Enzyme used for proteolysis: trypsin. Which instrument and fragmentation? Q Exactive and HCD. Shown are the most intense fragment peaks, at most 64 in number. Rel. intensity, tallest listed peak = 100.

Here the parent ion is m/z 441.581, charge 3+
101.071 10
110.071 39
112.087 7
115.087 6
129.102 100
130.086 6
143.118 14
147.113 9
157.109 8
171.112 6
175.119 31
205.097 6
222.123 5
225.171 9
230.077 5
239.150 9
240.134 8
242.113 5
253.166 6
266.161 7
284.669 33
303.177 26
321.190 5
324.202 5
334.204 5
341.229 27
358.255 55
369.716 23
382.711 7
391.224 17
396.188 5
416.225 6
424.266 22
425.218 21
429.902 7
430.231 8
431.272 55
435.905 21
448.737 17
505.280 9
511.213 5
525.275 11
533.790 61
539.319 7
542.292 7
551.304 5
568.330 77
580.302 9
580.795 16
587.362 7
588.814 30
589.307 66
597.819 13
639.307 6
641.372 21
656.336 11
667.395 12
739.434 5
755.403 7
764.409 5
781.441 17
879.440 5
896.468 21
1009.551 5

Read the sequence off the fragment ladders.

A precursor at m/z 441.581 with charge 3+ means a neutral mass of 1321.721 Da.

Reading from the C-terminal end, the y series starts at water plus a proton (19.018):
y1 175.119: +156.101 = R
y2 303.177: +128.058 = Q
y3 431.272: +128.095 = K
y4 568.330: +137.058 = H
y5 667.395: +99.065 = V
y6 781.441: +114.046 = N
y7 896.468: +115.027 = D
y8 1009.551: +113.083 = L/I
What is left from the last y ion to MH+: 313.18 = an unassigned stretch

b ladder, starting at 1.007 for a proton, read from the N-terminus:
b 542.292: +541.285 = an unassigned stretch
b 656.336: +114.044 = N
b 755.403: +99.067 = V

So far the sequence reads {313.18}LDNVHKQR, with masses in place of the unread parts. I and L are not distinguished.

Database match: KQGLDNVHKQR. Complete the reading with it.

313.18 = KQG (calculated 313.175)
Calculated mass 1321.721 Da; observed 1321.721 Da.

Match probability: 99%
Assigned peaks: y4 = 568.330, y10-NH3++ = 589.307, y9++ = 533.790, y3 = 431.272, Imm-H = 110.071, y4++ = 284.669, y1 = 175.119, y10-H2O++ = 588.814, y2 = 303.177, parent-NH3+++ = 435.905, y7 = 896.468, y6 = 781.441, y6++ = 391.224, y7++ = 448.737, internal-GL-CO = 143.118, y10++ = 597.819, y5 = 667.395, b6 = 656.336, Imm-Q = 101.071, b2-H2O = 239.150, y8++ = 505.280, y1-H2O = 157.109, b2-NH3 = 240.134, b5 = 542.292, b7 = 755.403, Imm-R-NH3 = 112.087, internal-HK = 266.161, y6-NH3++ = 382.711, b6-NH3 = 639.307, internal-GL = 171.112, y5++ = 334.204, y4-NH3 = 551.304, y7-NH3 = 879.440, y8 = 1009.551, y6-NH3 = 764.409, internal-DN = 230.077